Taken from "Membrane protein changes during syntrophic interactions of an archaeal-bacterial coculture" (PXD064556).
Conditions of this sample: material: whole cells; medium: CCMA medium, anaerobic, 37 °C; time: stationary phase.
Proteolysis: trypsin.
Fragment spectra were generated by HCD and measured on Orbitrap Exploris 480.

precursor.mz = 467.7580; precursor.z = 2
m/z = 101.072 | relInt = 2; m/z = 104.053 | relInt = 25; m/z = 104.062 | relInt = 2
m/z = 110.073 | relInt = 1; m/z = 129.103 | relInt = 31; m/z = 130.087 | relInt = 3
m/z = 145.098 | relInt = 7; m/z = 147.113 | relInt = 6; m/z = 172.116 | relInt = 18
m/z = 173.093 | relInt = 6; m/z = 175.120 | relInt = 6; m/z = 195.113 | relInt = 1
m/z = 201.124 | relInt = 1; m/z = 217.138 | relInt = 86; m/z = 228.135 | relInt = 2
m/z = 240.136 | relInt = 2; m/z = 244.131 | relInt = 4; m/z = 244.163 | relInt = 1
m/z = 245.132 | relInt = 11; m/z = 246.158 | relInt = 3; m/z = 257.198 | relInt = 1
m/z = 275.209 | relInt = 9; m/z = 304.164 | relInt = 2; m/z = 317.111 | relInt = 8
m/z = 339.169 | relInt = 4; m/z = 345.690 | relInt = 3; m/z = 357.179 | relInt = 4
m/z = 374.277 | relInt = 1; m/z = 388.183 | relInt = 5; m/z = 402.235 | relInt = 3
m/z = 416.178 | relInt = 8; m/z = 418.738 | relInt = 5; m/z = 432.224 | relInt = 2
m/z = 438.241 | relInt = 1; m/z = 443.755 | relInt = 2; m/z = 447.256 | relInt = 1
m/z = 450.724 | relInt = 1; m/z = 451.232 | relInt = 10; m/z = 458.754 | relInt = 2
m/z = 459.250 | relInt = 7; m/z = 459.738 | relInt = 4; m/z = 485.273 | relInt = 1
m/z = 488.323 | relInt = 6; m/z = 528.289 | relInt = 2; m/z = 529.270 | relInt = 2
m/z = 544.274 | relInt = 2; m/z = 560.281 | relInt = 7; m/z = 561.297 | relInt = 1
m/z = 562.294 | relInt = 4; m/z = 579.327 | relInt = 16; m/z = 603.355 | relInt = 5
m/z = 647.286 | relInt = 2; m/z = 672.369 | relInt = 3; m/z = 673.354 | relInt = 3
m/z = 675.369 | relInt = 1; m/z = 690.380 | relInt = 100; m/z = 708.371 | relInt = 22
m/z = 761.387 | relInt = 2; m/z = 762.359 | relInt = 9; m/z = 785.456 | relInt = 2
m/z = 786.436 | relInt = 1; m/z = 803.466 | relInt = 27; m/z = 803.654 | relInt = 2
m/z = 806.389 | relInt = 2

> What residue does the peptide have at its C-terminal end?
Lysine (K).

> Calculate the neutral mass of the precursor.
Neutral mass: 933.501 Da; formula: (m/z − 1.00728) × 2.

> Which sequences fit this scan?
- MISDNVKK (99%)

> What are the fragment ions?
M immonium = 104.053, y1-H2O = 129.103, y1-NH3 = 130.087, y1 = 147.113, IS internal = 201.124, a2 = 217.138, b2 = 245.132, y2-H2O = 257.198, y2 = 275.209, SDN internal = 317.111, y6++ = 345.690, y3 = 374.277, y7++ = 402.235, SDNV internal = 416.178, precursor-H2O++ = 458.754, y4 = 488.323, y5 = 603.355, y6-H2O = 672.369, y6-NH3 = 673.354, y6 = 690.380, y7-H2O = 785.456, y7-NH3 = 786.436, y7 = 803.466
Probably co-isolated: TAAMQADAR (2+, m/z 467.73): b2 = 173.093, y1 = 175.120, b3 = 244.131, y2 = 246.158, y4 = 432.224, y5 = 560.281, y7 = 762.359